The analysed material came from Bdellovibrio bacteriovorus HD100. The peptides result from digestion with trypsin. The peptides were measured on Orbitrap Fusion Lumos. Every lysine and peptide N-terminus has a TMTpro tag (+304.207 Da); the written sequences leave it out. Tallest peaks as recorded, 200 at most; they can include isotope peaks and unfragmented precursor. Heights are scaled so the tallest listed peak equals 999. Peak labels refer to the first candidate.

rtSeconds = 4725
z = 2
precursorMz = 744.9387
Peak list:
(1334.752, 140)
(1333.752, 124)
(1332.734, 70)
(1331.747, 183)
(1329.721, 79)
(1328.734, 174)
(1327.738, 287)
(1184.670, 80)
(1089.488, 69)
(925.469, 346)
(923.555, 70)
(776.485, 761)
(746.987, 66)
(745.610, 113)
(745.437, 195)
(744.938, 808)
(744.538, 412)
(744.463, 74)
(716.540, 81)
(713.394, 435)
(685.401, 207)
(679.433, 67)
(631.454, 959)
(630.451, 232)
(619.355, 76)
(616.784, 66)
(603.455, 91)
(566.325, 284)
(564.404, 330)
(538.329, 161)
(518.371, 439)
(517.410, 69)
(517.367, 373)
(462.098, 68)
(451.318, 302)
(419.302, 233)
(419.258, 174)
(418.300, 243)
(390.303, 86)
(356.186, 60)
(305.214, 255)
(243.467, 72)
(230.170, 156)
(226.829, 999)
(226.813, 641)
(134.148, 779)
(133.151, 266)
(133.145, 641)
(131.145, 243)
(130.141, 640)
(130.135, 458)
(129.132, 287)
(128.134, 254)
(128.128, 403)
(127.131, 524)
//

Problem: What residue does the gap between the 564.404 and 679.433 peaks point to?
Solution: A gap of 115.029 fits aspartate (D), residue mass 115.027.

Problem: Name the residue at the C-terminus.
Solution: The residue is lysine (K).

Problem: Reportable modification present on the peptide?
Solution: Negative.

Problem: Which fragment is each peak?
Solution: y1 +K 451.318; y2 +I 564.404; y3 +D 679.433; y4 +P 776.485; y5 +F 923.555; b1 +N 419.258; b2 +F 566.325; b3 +F 713.394; b5 +PD 925.469; a2 538.329; a3 685.401; parent^2+ 744.938; whole tag 305.214; reporter ion 127.131; reporter ion 128.128; reporter ion 128.134; reporter ion 129.132; reporter ion 130.135; reporter ion 130.141; reporter ion 131.145; reporter ion 133.145; reporter ion 133.151; reporter ion 134.148; parent^2+ iso1 745.437

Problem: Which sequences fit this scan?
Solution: NFFPDIK (almost certain, 99%)

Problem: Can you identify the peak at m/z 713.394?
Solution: The identity of the m/z 713.394 peak is b3: the first 3 residues (NFF), charge 1+.

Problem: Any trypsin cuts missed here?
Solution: None.

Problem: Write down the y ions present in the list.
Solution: y1, y2, y3, y4 and y5.

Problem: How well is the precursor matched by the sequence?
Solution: Since the calculated m/z is 744.9389, the error works out to -0.3 ppm.